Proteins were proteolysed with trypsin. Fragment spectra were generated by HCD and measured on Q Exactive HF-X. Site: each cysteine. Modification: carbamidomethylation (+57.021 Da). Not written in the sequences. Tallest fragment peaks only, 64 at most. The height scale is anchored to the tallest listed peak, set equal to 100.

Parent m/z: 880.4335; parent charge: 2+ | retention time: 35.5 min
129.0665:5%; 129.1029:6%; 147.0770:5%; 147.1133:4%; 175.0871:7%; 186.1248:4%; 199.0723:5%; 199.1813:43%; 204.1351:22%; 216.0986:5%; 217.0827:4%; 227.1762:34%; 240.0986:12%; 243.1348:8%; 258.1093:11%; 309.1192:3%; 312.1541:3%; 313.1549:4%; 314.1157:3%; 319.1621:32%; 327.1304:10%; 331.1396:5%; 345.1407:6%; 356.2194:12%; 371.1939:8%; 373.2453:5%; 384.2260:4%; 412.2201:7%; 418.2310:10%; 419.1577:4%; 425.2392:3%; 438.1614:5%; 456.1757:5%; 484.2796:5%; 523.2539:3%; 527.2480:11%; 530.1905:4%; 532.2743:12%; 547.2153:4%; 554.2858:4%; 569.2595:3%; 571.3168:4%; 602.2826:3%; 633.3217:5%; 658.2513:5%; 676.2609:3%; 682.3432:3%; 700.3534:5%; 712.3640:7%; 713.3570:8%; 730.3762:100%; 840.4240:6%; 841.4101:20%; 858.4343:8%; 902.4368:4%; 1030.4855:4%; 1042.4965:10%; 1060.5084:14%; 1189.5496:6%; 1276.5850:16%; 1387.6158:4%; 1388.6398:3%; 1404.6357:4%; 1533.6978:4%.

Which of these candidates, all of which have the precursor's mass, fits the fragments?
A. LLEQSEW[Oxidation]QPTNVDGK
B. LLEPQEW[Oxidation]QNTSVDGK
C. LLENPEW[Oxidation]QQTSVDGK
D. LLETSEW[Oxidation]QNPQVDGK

The answer is A. Looking at matched b and y ions, we get 19 for A, 8 for B, 8 for C and 8 for D.

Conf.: very likely
Fragment matches: 147.11 = y1 | 204.14 = y2 | 319.16 = y3 | 418.23 = y4 | 532.27 = y5 | 633.32 = y6 | 730.38 = y7 | 858.43 = y8 | 1060.51 = y9 | 1189.55 = y10 | 1276.59 = y11 | 1404.64 = y12 | 1533.70 = y13 | 227.18 = b2 | 356.22 = b3 | 484.28 = b4 | 700.35 = b6 | 902.44 = b7 | 1030.49 = b8 | 129.10 = y1-H2O | 186.12 = y2-H2O | 712.36 = y7-H2O | 840.42 = y8-H2O | 841.41 = y8-NH3 | 1042.50 = y9-H2O | 1387.62 = y12-NH3 | 554.29 = b5-NH3 | 682.34 = b6-H2O | 199.18 = a2 | 199.07 = int(SE-H2O) | 216.10 = int(QS) | 217.08 = int(SE) | 240.10 = int(EQ-H2O) | 243.13 = int(LE) | 258.11 = int(EQ) | 327.13 = int(EQS-H2O) | 331.14 = int(W[Oxidation]Q) | 345.14 = int(EQS) | 371.19 = int(LEQ) | 412.22 = int(PTNV) | 419.16 = int(SEW[Oxidation]) | 527.25 = int(PTNVD) | 547.22 = int(QSEW[Oxidation])